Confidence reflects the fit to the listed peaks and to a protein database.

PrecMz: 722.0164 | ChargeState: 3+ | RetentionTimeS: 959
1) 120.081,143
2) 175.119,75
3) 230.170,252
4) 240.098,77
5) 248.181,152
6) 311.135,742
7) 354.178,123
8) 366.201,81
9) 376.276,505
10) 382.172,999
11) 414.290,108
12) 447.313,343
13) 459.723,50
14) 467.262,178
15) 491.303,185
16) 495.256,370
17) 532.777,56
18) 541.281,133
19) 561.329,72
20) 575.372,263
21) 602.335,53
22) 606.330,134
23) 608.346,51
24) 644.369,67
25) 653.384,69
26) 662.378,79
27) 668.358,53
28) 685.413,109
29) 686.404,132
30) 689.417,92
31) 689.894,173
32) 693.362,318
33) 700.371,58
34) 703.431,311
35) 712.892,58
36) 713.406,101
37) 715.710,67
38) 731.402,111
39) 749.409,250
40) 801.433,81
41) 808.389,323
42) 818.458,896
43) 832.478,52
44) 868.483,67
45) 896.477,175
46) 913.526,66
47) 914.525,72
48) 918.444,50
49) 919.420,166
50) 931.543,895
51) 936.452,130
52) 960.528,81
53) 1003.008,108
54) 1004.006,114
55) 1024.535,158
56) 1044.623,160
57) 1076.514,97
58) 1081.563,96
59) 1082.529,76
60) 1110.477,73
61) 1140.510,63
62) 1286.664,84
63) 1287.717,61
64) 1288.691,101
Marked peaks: [(376.276, "y_1 +K[TMT6plex]"), (491.303, "y_2 +D"), (606.330, "y_3 +D"), (693.362, "y_4 +S"), (808.389, "y_5 +D"), (936.452, "y_6 +Q"), (1140.510, "y_8 +GM[Oxidation]"), (414.290, "b_2 +[TMT6plex]-AI"), (561.329, "b_3 +M[Oxidation]"), (662.378, "b_4 +T"), (749.409, "b_5 +S"), (896.477, "b_6 +F"), (1024.535, "b_7 +Q"), (1081.563, "b_8 +G"), (918.444, "y_6-H2O"), (919.420, "y_6-NH3"), (459.723, "y_6-H2O²⁺"), (1076.514, "y_8-CH4SO"), (644.369, "b_4-H2O"), (685.413, "b_5-CH4SO"), (731.402, "b_5-H2O"), (832.478, "b_6-CH4SO"), (868.483, "a_6"), (120.081, "immonium F"), (230.170, "cleaved tag")]
Candidate: [TMT6plex]-AIM[Oxidation]TSFQGM[Oxidation]QDSDDK[TMT6plex] (almost certain, 99%)
Formula: C84[13C]8H148N20[15N]2O33S2
Mass error: +2.0 ppm
Matched intensity: 33%
Backbone bonds with an ion: 13 of 14
Precursor neutral mass: 2163.027 Da
Residues whose order the peaks leave open: A1-I2

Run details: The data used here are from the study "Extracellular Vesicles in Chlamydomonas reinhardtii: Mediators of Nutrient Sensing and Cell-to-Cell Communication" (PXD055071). The biological material was derived from Chlamydomonas reinhardtii. Recorded for this sample: material: extracellular vesicles from culture medium. Peptides were generated by digestion with trypsin. The instrument was Orbitrap Fusion, and the fragmentation method was HCD.